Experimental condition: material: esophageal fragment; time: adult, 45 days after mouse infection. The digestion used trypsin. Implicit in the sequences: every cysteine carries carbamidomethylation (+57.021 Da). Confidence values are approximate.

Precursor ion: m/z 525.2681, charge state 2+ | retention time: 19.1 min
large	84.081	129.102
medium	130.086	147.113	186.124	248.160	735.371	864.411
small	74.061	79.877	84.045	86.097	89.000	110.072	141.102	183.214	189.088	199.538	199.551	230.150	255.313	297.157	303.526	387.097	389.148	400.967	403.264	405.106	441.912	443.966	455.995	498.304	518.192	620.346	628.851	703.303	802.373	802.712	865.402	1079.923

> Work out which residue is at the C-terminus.
K (lysine).

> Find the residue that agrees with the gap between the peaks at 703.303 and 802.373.
Gap: 99.070 | Match: valine (V) | Residue mass: 99.068

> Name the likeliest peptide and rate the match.
- GKEDCLVTK | 0.99

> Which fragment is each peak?
147.113 y1+, 248.160 y2+, 620.346 y5+, 735.371 y6+, 864.411 y7+, 186.124 b2+, 703.303 b6+, 802.373 b7+, 129.102 y1-H2O+, 130.086 y1-NH3+, 230.150 y2-H2O+, 297.157 b3-H2O+, 387.097 internal-EDC-H2O, 389.148 internal-DCL, 405.106 internal-EDC, 518.192 internal-EDCL, 74.061 immonium T, 84.045 immonium E-H2O, 84.081 immonium K-NH3, 86.097 immonium L/I

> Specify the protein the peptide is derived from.
rRNA 2'-O-methyltransferase fibrillarin (A0A3Q0KF71), residues 108 to 116.

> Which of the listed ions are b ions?
b2, b6 and b7.

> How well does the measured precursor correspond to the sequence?
The computed m/z is 525.2684; the error is therefore -0.6 ppm.